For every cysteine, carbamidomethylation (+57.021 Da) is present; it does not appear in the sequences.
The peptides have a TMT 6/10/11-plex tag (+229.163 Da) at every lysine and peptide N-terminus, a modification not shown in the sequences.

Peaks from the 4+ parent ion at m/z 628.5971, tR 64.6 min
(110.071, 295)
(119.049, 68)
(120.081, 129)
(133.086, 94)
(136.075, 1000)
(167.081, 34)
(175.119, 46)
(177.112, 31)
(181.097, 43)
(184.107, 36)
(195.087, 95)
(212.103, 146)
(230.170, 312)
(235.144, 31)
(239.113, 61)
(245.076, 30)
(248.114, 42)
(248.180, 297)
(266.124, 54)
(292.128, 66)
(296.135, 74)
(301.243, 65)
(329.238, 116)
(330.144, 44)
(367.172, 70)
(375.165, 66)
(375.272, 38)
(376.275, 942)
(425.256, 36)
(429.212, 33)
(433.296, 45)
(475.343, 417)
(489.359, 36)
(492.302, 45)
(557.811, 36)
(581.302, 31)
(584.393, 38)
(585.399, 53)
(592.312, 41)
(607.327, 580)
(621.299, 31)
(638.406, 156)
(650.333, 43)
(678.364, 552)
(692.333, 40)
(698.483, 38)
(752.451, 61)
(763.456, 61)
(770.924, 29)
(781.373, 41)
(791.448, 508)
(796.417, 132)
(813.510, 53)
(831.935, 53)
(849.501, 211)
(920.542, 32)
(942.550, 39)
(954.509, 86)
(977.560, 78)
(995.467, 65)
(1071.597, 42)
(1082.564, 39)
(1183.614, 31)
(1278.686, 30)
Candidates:
#1 VYDALYQTITHGAPNYVK	99%
Formula: C111[13C]8H181N25[15N]2O32
Theoretical neutral mass: 2510.3575 Da
Precursor error: +0.7 ppm
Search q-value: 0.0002
Identified fragments:
- 376.275: y1
- 475.343: y2
- 638.406: y3
- 752.451: y4
- 849.501: y5
- 425.256: y5^2
- 920.542: y6
- 977.560: y7
- 557.811: y8^2
- 329.238: b1
- 492.302: b2
- 607.327: b3
- 678.364: b4
- 791.448: b5
- 954.509: b6
- 1082.564: b7
- 1183.614: b8
- 796.417: b12^2
- 831.935: b13^2
- 770.924: y12-NH3^2
- 1278.686: b9-H2O
- 301.243: a1
- 763.456: a5
- 184.107: internal PN-CO
- 195.087: internal HG
- 212.103: internal PN
- 239.113: internal TH
- 266.124: internal HGA
- 292.128: internal YQ
- 296.135: internal THG
- 367.172: internal THGA
- 375.165: internal PNY
- 110.071: imm(H)
- 136.075: imm(Y)
- 230.170: tag ion

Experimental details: The enzyme used for digestion was trypsin.